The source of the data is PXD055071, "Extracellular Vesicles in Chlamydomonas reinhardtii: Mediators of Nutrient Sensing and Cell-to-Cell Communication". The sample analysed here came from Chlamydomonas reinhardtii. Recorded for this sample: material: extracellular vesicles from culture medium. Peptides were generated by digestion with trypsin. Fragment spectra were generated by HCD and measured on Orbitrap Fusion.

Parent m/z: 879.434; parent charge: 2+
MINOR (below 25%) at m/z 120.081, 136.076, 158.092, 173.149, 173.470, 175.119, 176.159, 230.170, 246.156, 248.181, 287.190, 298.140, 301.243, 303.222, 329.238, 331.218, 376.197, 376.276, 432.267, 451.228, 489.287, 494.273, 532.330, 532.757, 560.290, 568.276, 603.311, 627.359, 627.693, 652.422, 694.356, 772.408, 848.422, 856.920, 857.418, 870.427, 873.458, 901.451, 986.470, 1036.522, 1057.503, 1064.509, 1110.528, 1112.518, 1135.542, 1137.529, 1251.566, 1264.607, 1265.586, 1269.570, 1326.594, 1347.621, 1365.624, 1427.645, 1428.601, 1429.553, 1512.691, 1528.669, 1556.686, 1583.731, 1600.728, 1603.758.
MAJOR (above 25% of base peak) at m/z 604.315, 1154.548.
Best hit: [+229.1629]-TTGDPAEYAETFAR
ID confidence: 0.99
Modified residues: a TMT 6/10/11-plex tag on the N-terminus
Theoretical neutral mass: 1756.8471 Da
Neutral mass: 1756.853 Da
Residues whose order the peaks leave open: none
Annotated peaks:
y1 +R	175.119
y2 +A	246.156
y4 +TF	494.273
y6 +AE	694.356
y7 +Y	857.418
y8 +E	986.470
y9 +A	1057.503
y10 +P	1154.548
y11 +D	1269.570
y12 +G	1326.594
y13 +T	1427.645
b1 +[+229.1629]-T	331.218
b2 +T	432.267
b3 +G	489.287
b4 +D	604.315
b6 +PA	772.408
b7 +E	901.451
b8 +Y	1064.509
b9 +A	1135.542
b10 +E	1264.607
b11 +T	1365.624
b12 +F	1512.691
b13 +A	1583.731
y1-NH3	158.092
y3-NH3	376.197
y10-NH3	1137.529
y11-H2O	1251.566
b11-H2O	1347.621
a1	303.222
a7	873.458
a8	1036.522
prec-H2O 2+	870.427
internal PAE	298.140
Imm-F	120.081
Imm-Y	136.076
cleaved tag	230.170